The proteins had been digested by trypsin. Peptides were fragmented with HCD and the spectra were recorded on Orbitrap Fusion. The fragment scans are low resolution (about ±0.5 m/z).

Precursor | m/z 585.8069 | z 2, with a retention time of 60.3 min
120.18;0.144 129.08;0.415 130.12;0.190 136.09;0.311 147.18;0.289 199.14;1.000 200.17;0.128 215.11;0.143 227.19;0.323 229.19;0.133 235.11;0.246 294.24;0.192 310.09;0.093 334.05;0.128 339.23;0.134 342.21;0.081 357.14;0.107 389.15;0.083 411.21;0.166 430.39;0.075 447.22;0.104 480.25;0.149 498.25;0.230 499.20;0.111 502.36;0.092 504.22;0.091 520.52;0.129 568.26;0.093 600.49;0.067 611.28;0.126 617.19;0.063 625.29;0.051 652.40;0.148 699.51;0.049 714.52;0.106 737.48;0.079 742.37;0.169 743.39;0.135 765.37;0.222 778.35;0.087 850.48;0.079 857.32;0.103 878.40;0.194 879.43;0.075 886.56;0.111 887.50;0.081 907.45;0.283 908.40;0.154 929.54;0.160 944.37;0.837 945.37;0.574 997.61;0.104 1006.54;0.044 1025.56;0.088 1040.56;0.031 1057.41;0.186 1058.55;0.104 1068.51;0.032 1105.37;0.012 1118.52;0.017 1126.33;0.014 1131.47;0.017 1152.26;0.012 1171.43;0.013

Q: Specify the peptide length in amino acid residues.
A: Length: 10 residues.

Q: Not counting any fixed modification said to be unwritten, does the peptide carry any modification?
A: Modifications to report: none.

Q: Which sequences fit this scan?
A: LLSDMLSTYK
Match probability: 0.99

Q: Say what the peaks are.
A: {"199.14": "a2", "944.37": "y8", "945.37": "y8 isotope", "129.08": "y1-H2O", "227.19": "b2", "136.09": "imm(Y)", "147.18": "y1", "498.25": "y4", "1057.41": "y9", "742.37": "y6", "411.21": "y3 or b4-H2O", "480.25": "y4-H2O", "611.28": "y5", "1058.55": "y9 isotope", "857.32": "y7", "310.09": "y2", "1006.54": "b9-H2O", "1040.56": "y9-NH3"}

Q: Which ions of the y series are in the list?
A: y1, y2, y4, y5, y6, y7, y8 and y9.

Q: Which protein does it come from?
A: ADP-ribosylation factor-binding protein GGA1 isoform X1 (gga1.S, Q6GPV7), residues 223 to 232; the same sequence is also encoded elsewhere (other genes: 1).